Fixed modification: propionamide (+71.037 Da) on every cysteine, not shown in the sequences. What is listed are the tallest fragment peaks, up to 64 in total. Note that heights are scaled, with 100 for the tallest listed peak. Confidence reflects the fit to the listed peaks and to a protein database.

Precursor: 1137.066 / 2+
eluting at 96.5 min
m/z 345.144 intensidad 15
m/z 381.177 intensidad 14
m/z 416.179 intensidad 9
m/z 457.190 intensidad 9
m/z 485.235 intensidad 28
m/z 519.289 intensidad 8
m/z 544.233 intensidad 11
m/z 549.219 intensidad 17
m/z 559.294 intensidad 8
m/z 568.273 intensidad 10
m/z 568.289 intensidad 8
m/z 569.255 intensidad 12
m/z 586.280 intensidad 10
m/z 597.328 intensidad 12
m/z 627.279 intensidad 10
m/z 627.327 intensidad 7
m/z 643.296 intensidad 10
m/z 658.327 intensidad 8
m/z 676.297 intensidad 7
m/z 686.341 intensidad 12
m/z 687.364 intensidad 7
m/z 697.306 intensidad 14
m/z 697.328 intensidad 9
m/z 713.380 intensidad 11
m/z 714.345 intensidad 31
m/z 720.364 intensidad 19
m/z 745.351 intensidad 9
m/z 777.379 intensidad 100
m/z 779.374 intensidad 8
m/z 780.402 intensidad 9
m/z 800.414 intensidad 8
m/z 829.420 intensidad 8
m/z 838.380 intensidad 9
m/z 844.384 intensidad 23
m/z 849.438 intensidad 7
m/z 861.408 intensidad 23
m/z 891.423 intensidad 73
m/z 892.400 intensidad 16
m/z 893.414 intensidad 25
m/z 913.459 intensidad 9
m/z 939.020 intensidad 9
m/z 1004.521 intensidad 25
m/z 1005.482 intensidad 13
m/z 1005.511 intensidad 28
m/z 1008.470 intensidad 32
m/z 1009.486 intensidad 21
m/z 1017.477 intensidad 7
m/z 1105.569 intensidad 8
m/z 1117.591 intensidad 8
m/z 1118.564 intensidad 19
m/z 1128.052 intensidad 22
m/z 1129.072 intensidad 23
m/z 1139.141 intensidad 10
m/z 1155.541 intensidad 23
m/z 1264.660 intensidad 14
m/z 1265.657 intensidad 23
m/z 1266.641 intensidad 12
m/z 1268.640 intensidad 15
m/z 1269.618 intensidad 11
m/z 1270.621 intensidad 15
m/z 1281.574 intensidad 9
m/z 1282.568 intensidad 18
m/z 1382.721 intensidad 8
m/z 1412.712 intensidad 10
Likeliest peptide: AVANETGAFFFLIN(deam)GPEIM(ox)SK (90%)
Chemical formula: C104H157N23O32S
Matched intensity: 49%
Cleavages seen: 12 of 20
Protein: Transitional endoplasmic reticulum ATPase (VCP, P55072)
Location: 257-277
Peak assignments:
mz,ion
381.177,y3
416.179,ANET internal
485.235,b5
568.273,b6-H2O
569.255,b6-NH3
586.280,b6
643.296,b7
686.341,a8
697.306,b8-NH3
713.380,y7-CH4SO
714.345,b8
720.364,y6
777.379,y7
780.402,y13++
844.384,b9-NH3
861.408,b9
892.400,y8
1005.482,y9
1008.470,b10
1118.564,y10
1128.052,prec-H2O++
1155.541,b11
1265.657,y11
1268.640,b12
1412.712,y12

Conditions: Organism of origin: Homo sapiens. Conditions of this sample: material: cerebral cortex; clinical group: chronic traumatic encephalopathy; extract: sarkosyl-insoluble fraction. Protease: trypsin. Spectra from timsTOF Pro.